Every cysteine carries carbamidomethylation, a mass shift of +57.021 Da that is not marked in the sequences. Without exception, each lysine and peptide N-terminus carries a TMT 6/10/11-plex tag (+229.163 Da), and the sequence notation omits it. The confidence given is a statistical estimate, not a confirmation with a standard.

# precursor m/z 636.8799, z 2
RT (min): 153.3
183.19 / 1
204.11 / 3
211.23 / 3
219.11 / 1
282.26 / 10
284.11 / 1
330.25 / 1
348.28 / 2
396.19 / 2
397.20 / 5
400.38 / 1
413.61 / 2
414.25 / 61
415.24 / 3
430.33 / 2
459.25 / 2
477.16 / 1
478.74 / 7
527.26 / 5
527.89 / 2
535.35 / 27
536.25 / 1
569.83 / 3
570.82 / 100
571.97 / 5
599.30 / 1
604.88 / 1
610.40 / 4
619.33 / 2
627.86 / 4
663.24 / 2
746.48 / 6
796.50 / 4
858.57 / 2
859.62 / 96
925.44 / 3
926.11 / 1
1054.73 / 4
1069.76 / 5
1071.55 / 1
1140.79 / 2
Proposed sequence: LAANFLPLAN - secure, 99%
Modifications: only the fixed ones
Chemical formula: C57[13C]4H98N13[15N]O15
Theoretical neutral mass: 1271.7441 Da
Intensity explained: 46%
Bond coverage: 2 of 9
Specificity: one end was not made by the enzyme
Residues the ladder does not order: L1-F5, L6-L8, A9-N10
Ion assignments: 204.11 y2; 414.25 y4 or b2; 527.26 y5; 627.86 prec-H2O^2; 746.48 b5; 859.62 y8 or b6; 1069.76 b8

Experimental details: The sample is from Paratrimastix pyriformis. Conditions of this sample: material: cells; tmt channels: differential centrifugation subcellular fractions (LOPIT). The protein sample was treated with trypsin for digestion. MS/MS on Orbitrap Fusion, fragmentation by CID. MS2 resolution: low (0.5 m/z tolerance).